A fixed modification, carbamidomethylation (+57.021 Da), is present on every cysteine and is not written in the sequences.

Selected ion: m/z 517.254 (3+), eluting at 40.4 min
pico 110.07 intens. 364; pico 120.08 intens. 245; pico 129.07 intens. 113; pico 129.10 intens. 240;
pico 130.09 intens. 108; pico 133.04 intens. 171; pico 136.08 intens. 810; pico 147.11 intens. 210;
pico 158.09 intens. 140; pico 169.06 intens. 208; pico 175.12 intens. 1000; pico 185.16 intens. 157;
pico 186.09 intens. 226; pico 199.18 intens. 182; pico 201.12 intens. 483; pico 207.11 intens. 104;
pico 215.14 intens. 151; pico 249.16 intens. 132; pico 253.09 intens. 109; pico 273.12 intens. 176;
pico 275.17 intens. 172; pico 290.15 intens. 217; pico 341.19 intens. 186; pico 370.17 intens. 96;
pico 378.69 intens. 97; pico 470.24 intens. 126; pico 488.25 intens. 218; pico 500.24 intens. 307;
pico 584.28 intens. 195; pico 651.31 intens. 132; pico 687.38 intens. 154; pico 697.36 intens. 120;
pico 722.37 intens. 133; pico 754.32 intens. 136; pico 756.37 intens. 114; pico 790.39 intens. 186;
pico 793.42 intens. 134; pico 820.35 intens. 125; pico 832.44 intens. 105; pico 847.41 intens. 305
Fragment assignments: 147.11 [y1], 341.19 [y3], 470.24 [y4], 584.28 [y5], 697.36 [y6], 754.32 [b6], 129.10 [y1-H2O], 130.09 [y1-NH3], 201.12 [a2], 110.07 [immonium H], 133.04 [immonium C(cam)]
Proposed sequence: DLN[Deamidated]HICVINEHGK
P(correct): 0.90
Other possibilities: none
Elemental formula: C65H104N20O22S
Calculated mass: 1548.7355 Da
Intensity explained: 27%
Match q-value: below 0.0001
Precursor neutral mass: 1548.740 Da
Order taken from the database: D1-C6, H11-G12

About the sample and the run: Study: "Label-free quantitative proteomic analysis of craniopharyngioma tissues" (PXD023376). Taxon: Homo sapiens. Label-free proteomic comparison of the two craniopharyngioma subtypes, adamantinomatous (ACP) and papillary (PCP), using frozen tumor tissue. Six ACP and six PCP tumors were each analysed by single-run LC-MS/MS to find subtype-associated protein changes. Protein cleavage by trypsin. Note that the data were acquired on Q Exactive Plus with HCD fragmentation.